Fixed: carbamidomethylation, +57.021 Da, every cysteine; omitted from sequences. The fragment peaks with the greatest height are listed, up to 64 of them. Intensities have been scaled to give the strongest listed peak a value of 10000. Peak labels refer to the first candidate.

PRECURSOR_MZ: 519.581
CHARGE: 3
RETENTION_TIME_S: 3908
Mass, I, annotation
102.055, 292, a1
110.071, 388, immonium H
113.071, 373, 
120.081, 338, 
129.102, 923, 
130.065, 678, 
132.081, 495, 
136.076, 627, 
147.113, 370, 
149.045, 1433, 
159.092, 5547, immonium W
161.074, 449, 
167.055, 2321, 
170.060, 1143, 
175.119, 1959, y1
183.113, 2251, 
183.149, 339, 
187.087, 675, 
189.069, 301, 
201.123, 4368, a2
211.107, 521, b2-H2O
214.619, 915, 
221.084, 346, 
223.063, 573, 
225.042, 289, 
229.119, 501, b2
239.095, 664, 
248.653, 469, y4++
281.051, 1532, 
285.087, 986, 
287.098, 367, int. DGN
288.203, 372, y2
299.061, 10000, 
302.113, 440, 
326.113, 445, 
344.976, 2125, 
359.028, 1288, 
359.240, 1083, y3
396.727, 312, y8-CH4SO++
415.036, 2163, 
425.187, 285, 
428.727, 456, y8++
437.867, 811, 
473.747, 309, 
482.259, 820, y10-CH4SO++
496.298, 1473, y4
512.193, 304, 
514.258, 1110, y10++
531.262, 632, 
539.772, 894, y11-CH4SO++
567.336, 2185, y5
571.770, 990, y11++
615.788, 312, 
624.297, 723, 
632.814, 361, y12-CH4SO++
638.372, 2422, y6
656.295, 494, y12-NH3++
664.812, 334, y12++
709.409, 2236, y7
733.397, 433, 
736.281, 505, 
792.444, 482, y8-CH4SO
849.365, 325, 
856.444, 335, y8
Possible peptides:
- EVWDGNM(ox)AAAHALR: 0.99
Mods: oxidation on M7 | Calculated monoisotopic mass: 1555.7202 Da | Residues whose order the peaks leave open: E1-V2, G5-N6

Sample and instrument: The sample was obtained from Nautilia sp. PV-1. Recorded for this sample: strain: PV-1; material: cells; genome: NZ_CP026530. The protease used was trypsin. MS used: Q Exactive HF.